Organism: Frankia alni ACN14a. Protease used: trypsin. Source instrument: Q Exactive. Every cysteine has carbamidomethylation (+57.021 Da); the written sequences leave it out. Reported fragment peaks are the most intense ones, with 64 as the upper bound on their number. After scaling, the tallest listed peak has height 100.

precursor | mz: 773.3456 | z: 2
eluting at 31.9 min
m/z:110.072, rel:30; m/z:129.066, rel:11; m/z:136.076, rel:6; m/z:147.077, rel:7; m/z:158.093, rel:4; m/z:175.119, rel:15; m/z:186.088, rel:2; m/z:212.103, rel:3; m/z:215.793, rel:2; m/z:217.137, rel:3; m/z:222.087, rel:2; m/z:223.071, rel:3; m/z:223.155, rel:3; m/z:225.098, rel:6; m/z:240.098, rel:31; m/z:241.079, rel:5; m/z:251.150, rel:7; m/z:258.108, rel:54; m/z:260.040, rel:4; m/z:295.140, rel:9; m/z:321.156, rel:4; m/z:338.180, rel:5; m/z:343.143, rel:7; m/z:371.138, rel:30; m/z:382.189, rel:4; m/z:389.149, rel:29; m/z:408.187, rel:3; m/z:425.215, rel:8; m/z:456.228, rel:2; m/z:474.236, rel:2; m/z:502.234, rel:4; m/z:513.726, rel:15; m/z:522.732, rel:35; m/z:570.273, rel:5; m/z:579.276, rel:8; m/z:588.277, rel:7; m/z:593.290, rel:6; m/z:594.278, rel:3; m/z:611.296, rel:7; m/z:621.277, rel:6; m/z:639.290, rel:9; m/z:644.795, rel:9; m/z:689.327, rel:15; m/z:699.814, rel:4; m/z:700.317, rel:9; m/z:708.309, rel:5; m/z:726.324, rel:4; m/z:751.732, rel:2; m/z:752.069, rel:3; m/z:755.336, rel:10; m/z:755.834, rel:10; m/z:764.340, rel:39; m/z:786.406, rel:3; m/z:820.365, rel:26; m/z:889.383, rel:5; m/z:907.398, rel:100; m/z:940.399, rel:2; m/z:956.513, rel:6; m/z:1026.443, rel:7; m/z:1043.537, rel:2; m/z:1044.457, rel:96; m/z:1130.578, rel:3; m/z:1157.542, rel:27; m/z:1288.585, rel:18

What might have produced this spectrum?
EQMLHSMTYSYR
Confidence: confident, 99%

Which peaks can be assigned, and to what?
175.12 y1 | 338.18 y2 | 425.22 y3 | 588.28 y4 | 689.33 y5 | 820.37 y6 | 907.40 y7 | 1044.46 y8 | 522.73 y8^2 | 1157.54 y9 | 579.28 y9^2 | 1288.59 y10 | 644.80 y10^2 | 258.11 b2 | 389.15 b3 | 502.23 b4 | 639.29 b5 | 726.32 b6 | 158.09 y1-NH3 | 321.16 y2-NH3 | 408.19 y3-NH3 | 570.27 y4-H2O | 889.38 y7-H2O | 1026.44 y8-H2O | 513.73 y8-H2O^2 | 699.81 y11-H2O^2 | 700.32 y11-NH3^2 | 240.10 b2-H2O | 241.08 b2-NH3 | 371.14 b3-H2O | 621.28 b5-H2O | 708.31 b6-H2O | 940.40 b8-H2O | 474.24 a4 | 611.30 a5 | 764.34 parent-H2O^2 | 223.16 internal-LH-CO | 225.10 internal-HS | 251.15 internal-LH | 382.19 internal-MLH | 110.07 immonium H | 136.08 immonium Y